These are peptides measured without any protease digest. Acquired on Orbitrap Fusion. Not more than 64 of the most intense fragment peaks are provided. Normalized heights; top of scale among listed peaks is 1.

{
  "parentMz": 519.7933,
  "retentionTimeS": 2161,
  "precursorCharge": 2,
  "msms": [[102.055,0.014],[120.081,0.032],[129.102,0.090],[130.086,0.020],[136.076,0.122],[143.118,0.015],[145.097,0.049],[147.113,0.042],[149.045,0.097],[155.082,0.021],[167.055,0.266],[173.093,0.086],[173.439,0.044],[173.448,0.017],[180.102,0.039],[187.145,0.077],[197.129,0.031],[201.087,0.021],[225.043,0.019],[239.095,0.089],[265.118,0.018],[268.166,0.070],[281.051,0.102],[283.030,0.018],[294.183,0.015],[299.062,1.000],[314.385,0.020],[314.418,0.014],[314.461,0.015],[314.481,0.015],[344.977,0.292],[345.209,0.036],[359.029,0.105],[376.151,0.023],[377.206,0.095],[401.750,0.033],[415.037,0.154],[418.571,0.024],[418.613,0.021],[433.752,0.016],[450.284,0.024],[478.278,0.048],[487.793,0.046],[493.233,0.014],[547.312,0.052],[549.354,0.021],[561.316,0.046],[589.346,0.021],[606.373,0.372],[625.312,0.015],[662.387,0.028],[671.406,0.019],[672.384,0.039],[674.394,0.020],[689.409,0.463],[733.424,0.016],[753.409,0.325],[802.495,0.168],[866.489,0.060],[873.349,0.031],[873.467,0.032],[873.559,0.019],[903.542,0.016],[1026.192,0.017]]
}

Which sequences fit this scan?
ATIM(ox)GVRFK
P(correct): 99%

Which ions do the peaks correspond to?
- y6-CH4SO, 689.409
- y5, 606.373
- y6, 753.409
- y7-CH4SO, 802.495
- y6^2+, 377.206
- y1-H2O, 129.102
- b2, 173.093
- b3-H2O, 268.166
- y7, 866.489
- a2, 145.097
- precursor-CH4SO^2+, 487.793
- y1, 147.113
- y6-CH4SO^2+, 345.209
- y7-CH4SO^2+, 401.750
- immonium F, 120.081
- y3, 450.284
- y4, 549.354
- b2-H2O, 155.082
- y5-NH3, 589.346
- y1-NH3, 130.086
- y7^2+, 433.752
- y8-CH4SO, 903.542
- y2, 294.183

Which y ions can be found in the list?
y1, y2, y3, y4, y5, y6 and y7.

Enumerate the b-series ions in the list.
b2.

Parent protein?
Transmembrane protein 14A (TMEM14A, Q9Y6G1), residues 64 to 72.

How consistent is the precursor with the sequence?
We calculate m/z 519.7919, so the error is +2.8 ppm.